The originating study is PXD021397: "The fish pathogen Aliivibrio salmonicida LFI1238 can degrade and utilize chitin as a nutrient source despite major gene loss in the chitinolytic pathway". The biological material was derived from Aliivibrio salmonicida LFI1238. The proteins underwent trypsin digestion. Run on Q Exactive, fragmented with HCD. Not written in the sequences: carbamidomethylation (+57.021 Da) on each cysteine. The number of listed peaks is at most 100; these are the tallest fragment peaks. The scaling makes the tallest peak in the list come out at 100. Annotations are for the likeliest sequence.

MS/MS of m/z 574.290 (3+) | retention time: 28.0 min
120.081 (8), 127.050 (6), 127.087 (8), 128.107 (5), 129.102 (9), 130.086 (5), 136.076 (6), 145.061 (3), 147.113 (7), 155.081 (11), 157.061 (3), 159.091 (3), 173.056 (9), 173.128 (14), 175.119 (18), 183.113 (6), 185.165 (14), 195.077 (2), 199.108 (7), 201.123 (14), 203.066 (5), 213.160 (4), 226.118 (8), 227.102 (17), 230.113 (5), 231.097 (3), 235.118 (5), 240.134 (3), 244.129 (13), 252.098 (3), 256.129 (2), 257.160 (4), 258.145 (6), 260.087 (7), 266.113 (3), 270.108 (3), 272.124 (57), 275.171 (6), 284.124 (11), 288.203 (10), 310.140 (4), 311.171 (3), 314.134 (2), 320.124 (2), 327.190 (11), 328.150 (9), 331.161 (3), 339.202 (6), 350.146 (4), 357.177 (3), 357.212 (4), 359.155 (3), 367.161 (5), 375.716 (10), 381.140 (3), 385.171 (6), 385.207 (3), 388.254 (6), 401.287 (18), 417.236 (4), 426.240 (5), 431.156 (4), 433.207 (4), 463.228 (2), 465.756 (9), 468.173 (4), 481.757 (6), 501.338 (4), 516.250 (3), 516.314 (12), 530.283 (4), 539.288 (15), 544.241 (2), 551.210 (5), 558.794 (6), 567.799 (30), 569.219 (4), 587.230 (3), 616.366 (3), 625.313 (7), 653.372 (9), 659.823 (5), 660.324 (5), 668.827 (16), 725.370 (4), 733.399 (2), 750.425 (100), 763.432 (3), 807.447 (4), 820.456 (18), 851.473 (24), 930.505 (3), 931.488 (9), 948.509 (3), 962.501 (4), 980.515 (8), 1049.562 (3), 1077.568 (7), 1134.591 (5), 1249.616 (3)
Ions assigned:
127.09,internal-GP-CO
145.06,a2
155.08,internal-GP
173.06,b2
175.12,y1
185.17,internal-VI-CO
199.11,internal-TP
203.07,internal-SD
213.16,internal-VI
227.10,internal-PE
231.10,internal-ET
235.12,internal-PH
244.13,a3
260.09,internal-SDG
266.11,internal-GPE-H2O
270.11,internal-DGP
272.12,b3
284.12,internal-GPE
288.20,y2
310.14,internal-PET-H2O
327.19,y5 2+
328.15,internal-PET
350.15,internal-PHD
357.21,a4
375.72,y6 2+
385.17,internal-GPET
385.21,b4
401.29,y3
417.24,y7-H2O 2+
426.24,y7 2+
463.23,internal-PHDI
481.76,y8-H2O 2+
516.31,y4
530.28,y9-H2O 2+
539.29,y9 2+
558.79,y10-H2O 2+
567.80,y10 2+
625.31,y11 2+
653.37,y5
659.82,y12-H2O 2+
660.32,y12-H2O 2+ 13C
668.83,y12 2+
725.37,y13 2+
733.40,y6-NH3
750.43,y6
851.47,y7
962.50,y8-H2O
980.52,y8
1077.57,y9
1134.59,y10
1249.62,y11
Putative peptide: GDVISDGPETPHDILR (firm, 99%)
Modified residues: none
Matched intensity: 69%
Bond coverage: 14 of 15
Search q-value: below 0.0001
Protein's organism: Aliivibrio salmonicida
Probably co-isolated: VTQGFDIIQK, 2+, precursor 574.82. Ions: y1 147.11, b2 201.12, y2 275.17, y3 388.25, y4 501.34, y5 616.37, y6 763.43, y7 820.46, y8 948.51, y9 1049.56